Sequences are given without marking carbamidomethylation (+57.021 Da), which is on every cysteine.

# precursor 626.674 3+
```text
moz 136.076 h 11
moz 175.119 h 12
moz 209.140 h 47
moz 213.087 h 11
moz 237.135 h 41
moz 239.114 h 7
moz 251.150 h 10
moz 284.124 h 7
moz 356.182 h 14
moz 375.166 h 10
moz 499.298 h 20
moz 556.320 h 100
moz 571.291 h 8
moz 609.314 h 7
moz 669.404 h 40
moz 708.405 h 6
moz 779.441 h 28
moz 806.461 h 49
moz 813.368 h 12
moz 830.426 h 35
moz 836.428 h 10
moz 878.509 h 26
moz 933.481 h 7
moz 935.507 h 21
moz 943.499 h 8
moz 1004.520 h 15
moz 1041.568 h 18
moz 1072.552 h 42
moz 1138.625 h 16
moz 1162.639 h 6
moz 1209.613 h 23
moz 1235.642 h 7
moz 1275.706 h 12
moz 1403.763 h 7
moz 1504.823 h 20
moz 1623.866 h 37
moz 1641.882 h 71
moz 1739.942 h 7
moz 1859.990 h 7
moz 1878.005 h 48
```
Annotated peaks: 175.119 y1 +R, 499.298 y5, 556.320 y6 +G, 669.404 y7 +I, 806.461 y8 +H, 935.507 y9 +E, 1162.639 y11 +NI, 1275.706 y12 +L, 1403.763 y13 +Q, 1504.823 y14 +T, 1641.882 y15 +H, 237.135 b2 +HV, 830.426 b7, 1072.552 b9 +IE, 1209.613 b10 +H, 1623.866 y15-18, 356.182 b3-18, 209.140 a2, 1878.005 prec, 239.114 int(HT), 251.150 int(HI)
Possible identities:
#1 HVHTQLNIEHIGPGLGR - 99%
Modified residues: none
Elemental formula: C82H132N28O23
Calculated mass: 1877.0020 Da
Source protein: Ammonia monooxygenase subunit B (amoB, A0A060HVN7)
Protein positions: 126-142
Residues the ladder does not order: H1-V2, P13-G16

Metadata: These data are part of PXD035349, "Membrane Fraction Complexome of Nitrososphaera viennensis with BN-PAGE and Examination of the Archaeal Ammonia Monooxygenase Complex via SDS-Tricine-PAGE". The sample was prepared from Nitrososphaera viennensis EN76. Sample conditions: strain: EN76; material: membrane fraction; medium: freshwater medium with ammonium chloride and pyruvate; setting: continuous bioreactor culture; extract: n-dodecyl-beta-D-maltoside solubilised membrane proteins, gel bands. Digestion of the proteins employed trypsin. Instrument = Q Exactive HF. These are deconvoluted peaks, so an ion of higher charge, the precursor included, can appear at its 1+ m/z.